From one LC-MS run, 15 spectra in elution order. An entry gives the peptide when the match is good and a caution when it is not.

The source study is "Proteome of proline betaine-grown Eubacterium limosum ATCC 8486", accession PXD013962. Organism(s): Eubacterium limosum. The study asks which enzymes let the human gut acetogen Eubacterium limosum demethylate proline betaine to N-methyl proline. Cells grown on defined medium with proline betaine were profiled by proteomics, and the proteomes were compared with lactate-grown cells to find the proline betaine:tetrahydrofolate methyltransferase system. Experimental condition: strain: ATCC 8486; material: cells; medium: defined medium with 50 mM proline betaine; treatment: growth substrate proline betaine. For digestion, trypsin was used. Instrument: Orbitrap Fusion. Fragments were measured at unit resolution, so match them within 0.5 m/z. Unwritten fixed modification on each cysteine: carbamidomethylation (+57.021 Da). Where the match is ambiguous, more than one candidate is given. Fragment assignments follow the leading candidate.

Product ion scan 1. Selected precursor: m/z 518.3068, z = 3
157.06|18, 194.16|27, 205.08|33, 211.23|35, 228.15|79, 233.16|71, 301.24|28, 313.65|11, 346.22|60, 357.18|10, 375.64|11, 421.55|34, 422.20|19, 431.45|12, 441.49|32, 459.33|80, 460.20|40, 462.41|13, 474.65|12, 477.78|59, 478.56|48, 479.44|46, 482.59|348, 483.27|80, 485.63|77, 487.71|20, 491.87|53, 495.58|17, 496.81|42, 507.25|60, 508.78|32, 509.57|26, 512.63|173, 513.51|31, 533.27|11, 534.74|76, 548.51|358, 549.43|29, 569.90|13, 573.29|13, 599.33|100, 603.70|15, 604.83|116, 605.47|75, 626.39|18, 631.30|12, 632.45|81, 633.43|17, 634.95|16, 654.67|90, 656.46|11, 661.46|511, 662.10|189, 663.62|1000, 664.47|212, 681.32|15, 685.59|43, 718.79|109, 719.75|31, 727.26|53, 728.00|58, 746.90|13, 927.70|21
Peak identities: y7++ 421.55; y8++ 477.78; y11++ 663.62; b2 228.15; b5 599.33; y11-H2O++ 654.67; y12-H2O++ or y12-NH3++ 718.79; precursor-H2O+++ 512.63
Sequence: VQEEILSQIPLKR [99%]
Mass error: +0.1 ppm

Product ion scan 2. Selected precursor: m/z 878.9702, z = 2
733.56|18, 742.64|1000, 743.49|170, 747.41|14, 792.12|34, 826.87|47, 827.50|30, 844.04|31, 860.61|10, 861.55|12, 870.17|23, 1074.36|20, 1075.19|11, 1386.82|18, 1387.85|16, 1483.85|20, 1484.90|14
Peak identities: y6 747.41; y7 860.61; y14 1483.85; y14++ 742.64; y15++ 792.12; precursor-H2O++ 870.17; y14 isotope 1484.90
Sequence: SSVPPGSSVVIEETIQK [90%]
Mass error: +0.2 ppm

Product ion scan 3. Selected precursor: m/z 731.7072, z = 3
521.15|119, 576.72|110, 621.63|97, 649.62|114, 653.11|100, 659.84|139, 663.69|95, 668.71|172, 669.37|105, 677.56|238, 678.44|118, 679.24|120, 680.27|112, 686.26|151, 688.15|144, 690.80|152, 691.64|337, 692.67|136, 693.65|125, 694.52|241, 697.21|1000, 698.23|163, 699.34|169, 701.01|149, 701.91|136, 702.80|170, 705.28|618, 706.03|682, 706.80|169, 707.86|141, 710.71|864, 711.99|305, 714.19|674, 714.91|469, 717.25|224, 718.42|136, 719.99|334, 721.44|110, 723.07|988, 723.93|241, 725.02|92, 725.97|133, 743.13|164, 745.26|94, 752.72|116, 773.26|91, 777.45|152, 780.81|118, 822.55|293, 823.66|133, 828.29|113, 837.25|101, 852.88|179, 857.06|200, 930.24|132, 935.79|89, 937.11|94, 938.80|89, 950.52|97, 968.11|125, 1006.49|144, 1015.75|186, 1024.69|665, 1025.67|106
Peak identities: y5 521.15; y7 691.64; y8 822.55; y7 isotope 692.67; y8 isotope 823.66
Sequence: VTHMVSSLGTSGTIMGIGM[Oxidation]GLK [80%] or VTHMVSSLGTSGTIM[Oxidation]GIGMGLK [10%]
The doubt is over which residue is modified.

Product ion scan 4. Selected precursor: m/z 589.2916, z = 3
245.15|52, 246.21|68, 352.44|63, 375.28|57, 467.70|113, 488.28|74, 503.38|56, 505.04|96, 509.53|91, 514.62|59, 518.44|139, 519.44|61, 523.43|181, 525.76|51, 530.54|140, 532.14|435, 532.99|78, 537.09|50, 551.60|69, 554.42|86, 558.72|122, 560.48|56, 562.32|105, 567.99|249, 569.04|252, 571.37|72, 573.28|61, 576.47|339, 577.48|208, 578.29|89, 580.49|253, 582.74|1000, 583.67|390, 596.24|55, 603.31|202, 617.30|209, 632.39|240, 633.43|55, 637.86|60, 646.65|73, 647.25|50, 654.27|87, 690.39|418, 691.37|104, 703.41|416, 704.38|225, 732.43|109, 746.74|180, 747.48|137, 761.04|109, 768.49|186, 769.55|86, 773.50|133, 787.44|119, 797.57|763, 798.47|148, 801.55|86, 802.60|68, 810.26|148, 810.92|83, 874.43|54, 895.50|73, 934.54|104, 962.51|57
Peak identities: y2 246.21; y5 503.38; y7 703.41; y10++ 530.54; y15++ 773.50; b5 537.09; b10++ 532.14; b11++ 567.99; b14++ 732.43; b15++ 761.04; b16++ 810.26; b7-NH3 690.39; b10-H2O++ 523.43; b16-H2O++ 801.55; y6 or b12++ 632.39; b7-NH3 isotope 691.37; y7 isotope 704.38
Sequence: GYTNTGIQDIAEEAGVK [90%]
Mass error: -0.0 ppm

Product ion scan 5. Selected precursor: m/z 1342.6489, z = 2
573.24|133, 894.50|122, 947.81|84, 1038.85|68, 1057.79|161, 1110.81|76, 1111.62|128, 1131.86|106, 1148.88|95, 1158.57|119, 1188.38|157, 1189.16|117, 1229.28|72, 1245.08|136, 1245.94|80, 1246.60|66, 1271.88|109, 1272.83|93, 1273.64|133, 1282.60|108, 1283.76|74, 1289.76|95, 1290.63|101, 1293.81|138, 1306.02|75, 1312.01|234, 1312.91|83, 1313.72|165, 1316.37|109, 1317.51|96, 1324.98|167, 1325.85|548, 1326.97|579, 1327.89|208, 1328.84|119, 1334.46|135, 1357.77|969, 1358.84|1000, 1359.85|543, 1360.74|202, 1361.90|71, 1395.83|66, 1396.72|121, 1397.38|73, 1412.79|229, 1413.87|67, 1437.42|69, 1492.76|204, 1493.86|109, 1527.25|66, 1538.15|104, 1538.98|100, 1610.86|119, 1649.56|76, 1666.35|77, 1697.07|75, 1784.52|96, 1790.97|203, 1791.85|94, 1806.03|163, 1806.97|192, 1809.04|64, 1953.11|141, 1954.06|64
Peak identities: y5 573.24; y8 894.50; y9 1057.79; y10 1158.57; y11 1289.76; y17 1953.11; y20++ 1131.86; y21++ 1188.38; b12 1282.60; b13 1395.83; b16 1790.97; b12 isotope 1283.76; b16 isotope 1791.85; y17 isotope 1954.06
Sequence: IPVIHGDTTTCSIMTYGYTPELSK [90%]
Mass error: -1.5 ppm

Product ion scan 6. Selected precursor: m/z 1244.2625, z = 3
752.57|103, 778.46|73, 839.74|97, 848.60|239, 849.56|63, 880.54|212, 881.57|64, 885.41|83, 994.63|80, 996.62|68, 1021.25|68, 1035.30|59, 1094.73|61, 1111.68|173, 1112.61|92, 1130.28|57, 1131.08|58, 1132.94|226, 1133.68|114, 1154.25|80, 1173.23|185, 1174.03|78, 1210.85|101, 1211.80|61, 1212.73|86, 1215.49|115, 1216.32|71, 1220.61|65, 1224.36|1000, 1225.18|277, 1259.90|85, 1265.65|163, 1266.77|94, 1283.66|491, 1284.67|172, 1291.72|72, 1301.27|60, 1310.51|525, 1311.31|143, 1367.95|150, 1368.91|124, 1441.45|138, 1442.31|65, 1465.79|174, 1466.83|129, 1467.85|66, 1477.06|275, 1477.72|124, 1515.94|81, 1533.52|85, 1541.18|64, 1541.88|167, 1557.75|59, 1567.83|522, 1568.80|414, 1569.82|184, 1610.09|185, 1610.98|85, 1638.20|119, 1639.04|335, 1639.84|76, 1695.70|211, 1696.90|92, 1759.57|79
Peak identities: -
Sequence: unassigned

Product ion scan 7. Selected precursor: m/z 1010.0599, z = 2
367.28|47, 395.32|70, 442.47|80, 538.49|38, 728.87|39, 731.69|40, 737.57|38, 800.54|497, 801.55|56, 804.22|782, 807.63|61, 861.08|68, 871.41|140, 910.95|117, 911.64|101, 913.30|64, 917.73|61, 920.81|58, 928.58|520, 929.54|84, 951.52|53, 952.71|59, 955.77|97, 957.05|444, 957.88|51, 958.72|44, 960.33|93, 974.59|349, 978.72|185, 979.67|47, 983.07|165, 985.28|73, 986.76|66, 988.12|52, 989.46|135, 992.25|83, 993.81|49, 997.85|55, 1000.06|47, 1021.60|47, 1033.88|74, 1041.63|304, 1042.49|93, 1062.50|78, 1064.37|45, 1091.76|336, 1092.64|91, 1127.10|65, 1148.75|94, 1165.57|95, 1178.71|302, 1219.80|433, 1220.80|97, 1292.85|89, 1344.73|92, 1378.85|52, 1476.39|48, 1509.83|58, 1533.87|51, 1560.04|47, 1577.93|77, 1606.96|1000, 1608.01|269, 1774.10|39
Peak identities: y4 442.47; y7 800.54; y8 871.41; y9 928.58; y10 1041.63; y11 1178.71; y13 1378.85; y14 1509.83; y15 1606.96; y15++ 804.22; y17++ 910.95; b9 978.72; b10 1091.76; b11 1148.75; b12 1219.80; b15 1577.93; b17 1774.10; b4-H2O 395.32; b15-H2O 1560.04; y7 isotope 801.55; y9 isotope 929.54; b9 isotope 979.67; y10 isotope 1042.49; b10 isotope 1092.64; b12 isotope 1220.80; y15 isotope 1608.01
Sequence: VVTIPMSLHIGAPCTPVVK [99%]
Mass error: -0.2 ppm

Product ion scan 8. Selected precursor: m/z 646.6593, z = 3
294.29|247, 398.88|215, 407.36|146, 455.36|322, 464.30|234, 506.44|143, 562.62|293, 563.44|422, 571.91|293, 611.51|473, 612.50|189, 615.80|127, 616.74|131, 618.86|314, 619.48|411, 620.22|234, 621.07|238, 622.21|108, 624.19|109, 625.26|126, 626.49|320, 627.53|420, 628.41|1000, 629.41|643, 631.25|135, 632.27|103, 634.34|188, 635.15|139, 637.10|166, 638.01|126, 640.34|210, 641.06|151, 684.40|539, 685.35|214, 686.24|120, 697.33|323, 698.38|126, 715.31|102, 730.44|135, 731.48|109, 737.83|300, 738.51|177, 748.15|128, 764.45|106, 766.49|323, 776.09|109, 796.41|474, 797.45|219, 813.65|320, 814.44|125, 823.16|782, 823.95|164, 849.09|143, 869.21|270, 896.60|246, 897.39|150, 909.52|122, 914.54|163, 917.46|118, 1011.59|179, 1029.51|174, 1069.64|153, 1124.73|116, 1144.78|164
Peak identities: y2 294.29; y4 464.30; y6 684.40; y8 914.54; y9 1029.51; y10++ 571.91; b6 697.33; b7 796.41; b7++ 398.88; b8 909.52; b8++ 455.36; b10++ 563.44; b13++ 737.83; b14++ 766.49; b15++ 823.16; b16++ 896.60; b11-H2O++ 618.86; y3 or y7++ 407.36; y5 or b11++ 627.53; y6 isotope 685.35; b6 isotope 698.38; b7 isotope 797.45
Sequence: HFSEPVVIDTEGYGIFK [65%] or HFSEPVVIDTEGYGLFK [35%]
I/L variants: identical fragment masses.

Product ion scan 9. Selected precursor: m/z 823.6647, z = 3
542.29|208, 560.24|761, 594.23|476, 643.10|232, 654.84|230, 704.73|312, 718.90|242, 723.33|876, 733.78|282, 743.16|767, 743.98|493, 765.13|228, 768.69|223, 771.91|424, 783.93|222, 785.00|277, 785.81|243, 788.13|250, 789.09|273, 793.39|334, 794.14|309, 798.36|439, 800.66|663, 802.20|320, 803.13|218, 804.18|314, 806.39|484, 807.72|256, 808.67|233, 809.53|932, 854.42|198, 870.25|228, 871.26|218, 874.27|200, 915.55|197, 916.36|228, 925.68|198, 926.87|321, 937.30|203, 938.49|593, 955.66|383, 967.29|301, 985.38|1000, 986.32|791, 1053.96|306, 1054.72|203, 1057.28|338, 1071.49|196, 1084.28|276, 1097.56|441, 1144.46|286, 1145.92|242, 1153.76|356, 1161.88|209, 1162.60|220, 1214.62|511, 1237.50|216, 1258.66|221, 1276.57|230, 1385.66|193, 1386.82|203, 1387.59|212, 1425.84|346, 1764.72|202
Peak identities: y5 594.23; y6 723.33; y7 870.25; y8 985.38; y9 1084.28; b5 560.24; b8 915.55; b12 1385.66; b13++ 743.16; b14++ 800.66; b15++ 874.27; b16++ 938.49; b20++ 1161.88; b5-H2O 542.29; b13-H2O++ 733.78; y8 isotope 986.32; b12 isotope 1386.82
Sequence: AEETEPEEIDLEVDFEDDSEE [90%]
Mass error: -1.6 ppm

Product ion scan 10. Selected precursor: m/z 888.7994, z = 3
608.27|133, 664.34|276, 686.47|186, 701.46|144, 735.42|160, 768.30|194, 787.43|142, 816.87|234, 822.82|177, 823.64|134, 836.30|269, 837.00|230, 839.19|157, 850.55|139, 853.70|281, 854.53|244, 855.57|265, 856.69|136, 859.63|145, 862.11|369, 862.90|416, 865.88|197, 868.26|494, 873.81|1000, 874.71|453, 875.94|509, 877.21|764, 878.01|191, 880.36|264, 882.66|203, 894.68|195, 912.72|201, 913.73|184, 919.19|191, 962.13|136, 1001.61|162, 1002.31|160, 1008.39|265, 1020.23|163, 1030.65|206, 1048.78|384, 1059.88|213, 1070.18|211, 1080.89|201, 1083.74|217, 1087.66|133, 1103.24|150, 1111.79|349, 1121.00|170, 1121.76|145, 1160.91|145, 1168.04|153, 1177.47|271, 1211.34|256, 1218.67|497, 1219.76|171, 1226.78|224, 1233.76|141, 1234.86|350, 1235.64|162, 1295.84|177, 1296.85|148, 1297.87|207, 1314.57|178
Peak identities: y6 664.34; y7 735.42; y19++ 1020.23; y23++ 1177.47; y24++ 1226.78; b13 1233.76; b11 or y20++ 1048.78
Sequence: VLVIGSGPIVIGQAAEFDYAGTQACK [90%]
Mass error: +5.1 ppm

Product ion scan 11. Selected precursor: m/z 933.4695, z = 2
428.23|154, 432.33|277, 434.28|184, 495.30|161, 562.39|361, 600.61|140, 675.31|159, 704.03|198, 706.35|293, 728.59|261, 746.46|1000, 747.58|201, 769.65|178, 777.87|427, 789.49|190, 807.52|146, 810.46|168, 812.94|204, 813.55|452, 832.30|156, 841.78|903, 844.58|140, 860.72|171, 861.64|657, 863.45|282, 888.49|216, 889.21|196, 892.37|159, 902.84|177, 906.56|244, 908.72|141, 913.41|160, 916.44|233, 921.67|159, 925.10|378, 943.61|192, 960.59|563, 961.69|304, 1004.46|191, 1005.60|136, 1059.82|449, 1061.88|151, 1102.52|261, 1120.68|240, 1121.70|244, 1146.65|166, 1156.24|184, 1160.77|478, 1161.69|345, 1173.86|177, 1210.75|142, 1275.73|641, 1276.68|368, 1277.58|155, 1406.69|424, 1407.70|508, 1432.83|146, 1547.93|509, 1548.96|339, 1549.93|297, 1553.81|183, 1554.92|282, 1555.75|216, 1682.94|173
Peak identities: y4 434.28; y5 562.39; y6 675.31; y7 746.46; y8 861.64; y9 960.59; y10 1059.82; y11 1160.77; y12 1275.73; y13 1406.69; y13++ 704.03; y14 1553.81; y14++ 777.87; y15++ 812.94; y16++ 841.78; b7 706.35; b8 807.52; b9 906.56; b11 1120.68; b14 1432.83; b15 1547.93; b17++ 860.72; y8-NH3 844.58; y9-NH3 943.61; b8-H2O 789.49; b9-H2O 888.49; b11-H2O 1102.52; a5 432.33; y7 isotope 747.58; y9 isotope 961.69; y11 isotope 1161.69; y12 isotope 1276.68; b15 isotope 1548.96
Sequence: ALGAFMDTVVDALKDGDK [99%]
Mass error: +0.2 ppm

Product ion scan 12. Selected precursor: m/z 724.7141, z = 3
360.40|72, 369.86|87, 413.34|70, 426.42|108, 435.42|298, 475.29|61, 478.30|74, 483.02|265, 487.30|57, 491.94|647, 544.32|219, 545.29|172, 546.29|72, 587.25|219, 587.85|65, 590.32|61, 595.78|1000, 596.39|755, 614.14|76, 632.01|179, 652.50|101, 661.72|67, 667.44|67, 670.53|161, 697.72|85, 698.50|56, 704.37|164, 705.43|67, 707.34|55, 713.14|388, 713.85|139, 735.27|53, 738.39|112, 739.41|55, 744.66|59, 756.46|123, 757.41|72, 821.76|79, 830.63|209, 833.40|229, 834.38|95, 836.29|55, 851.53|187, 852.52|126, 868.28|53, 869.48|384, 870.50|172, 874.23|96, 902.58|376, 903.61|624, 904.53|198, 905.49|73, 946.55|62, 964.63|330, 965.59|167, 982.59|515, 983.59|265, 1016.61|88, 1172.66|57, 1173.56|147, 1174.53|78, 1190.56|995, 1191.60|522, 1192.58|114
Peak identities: y4 475.29; y5 590.32; y6 704.37; y7 833.40; y8 946.55; y10 1190.56; y10++ 595.78; y11++ 652.50; y13++ 744.66; y15++ 830.63; b8 756.46; b9 869.48; b9++ 435.42; b10 982.59; b10++ 491.94; b13++ 670.53; y10-NH3 1173.56; b7-H2O 667.44; b8-H2O 738.39; b9-H2O 851.53; b10-H2O++ 483.02; y6 isotope 705.43; b8 isotope 757.41; y7 isotope 834.38; b9 isotope 870.50; b10 isotope 983.59; y10-NH3 isotope 1174.53; y10 isotope 1191.60
Sequence: QVVSVATALIPFLENDDANR [99%]
Mass error: -0.8 ppm

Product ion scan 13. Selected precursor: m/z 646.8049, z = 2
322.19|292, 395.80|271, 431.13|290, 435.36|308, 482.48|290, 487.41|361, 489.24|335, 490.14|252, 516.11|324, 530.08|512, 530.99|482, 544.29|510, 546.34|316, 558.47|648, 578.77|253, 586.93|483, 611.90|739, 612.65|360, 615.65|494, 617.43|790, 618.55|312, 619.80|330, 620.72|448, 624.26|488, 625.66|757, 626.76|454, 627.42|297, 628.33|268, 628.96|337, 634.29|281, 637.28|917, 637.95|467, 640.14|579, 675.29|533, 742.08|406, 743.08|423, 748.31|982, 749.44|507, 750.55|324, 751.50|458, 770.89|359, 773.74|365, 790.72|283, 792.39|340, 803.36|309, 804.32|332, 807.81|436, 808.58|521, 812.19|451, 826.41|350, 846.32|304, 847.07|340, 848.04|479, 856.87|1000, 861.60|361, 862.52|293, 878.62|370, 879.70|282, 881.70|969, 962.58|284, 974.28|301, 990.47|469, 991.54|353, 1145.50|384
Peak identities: -
Sequence: no reliable match

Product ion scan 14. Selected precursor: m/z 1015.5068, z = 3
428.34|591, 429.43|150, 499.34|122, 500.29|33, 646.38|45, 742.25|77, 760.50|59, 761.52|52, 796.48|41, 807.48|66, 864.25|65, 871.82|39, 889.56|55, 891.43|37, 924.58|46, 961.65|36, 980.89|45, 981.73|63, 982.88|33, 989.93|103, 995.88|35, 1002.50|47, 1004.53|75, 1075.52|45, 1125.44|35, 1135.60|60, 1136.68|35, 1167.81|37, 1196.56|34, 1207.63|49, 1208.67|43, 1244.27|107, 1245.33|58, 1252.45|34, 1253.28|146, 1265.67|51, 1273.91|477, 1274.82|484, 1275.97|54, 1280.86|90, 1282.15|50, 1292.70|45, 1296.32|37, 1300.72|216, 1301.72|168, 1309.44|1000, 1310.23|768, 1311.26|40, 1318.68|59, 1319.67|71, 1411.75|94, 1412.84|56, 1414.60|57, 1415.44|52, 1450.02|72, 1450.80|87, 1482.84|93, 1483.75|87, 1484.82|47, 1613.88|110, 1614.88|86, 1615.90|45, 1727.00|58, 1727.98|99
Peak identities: y4 428.34; y5 499.34; y6 646.38; y7 760.50; y8 889.56; y10 1075.52; y12 1318.68; b8 796.48; b9 924.58; b12 1280.86; b13 1411.75; b14 1482.84; b15 1613.88; b15++ 807.48; b16 1727.00; b16++ 864.25; b23++ 1273.91; b24++ 1309.44; y4 isotope 429.43; y5 isotope 500.29; b13 isotope 1412.84; b14 isotope 1483.75; b15 isotope 1614.88
Sequence: ILGEAQALQDQLMAMIDQDAENFAPLAK [99%]
Mass error: -0.3 ppm

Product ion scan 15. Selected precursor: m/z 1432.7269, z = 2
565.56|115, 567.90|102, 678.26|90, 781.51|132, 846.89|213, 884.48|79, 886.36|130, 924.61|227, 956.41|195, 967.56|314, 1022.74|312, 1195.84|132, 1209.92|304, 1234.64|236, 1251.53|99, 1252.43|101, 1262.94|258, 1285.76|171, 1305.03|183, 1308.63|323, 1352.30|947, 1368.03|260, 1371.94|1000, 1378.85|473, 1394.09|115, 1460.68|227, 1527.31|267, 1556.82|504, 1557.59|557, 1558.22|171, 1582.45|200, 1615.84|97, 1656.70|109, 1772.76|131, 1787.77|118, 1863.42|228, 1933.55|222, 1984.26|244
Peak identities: y5 565.56; y6 678.26; y10 1022.74; y13 1251.53; y16 1556.82; b7 781.51; b9 967.56; b11 1209.92; b12 1308.63; y13-NH3 1234.64; b20-NH3 1984.26
Sequence: ILVPMINEGIEVYAAGTASAADIDTAMK [90%]
Mass error: +1.6 ppm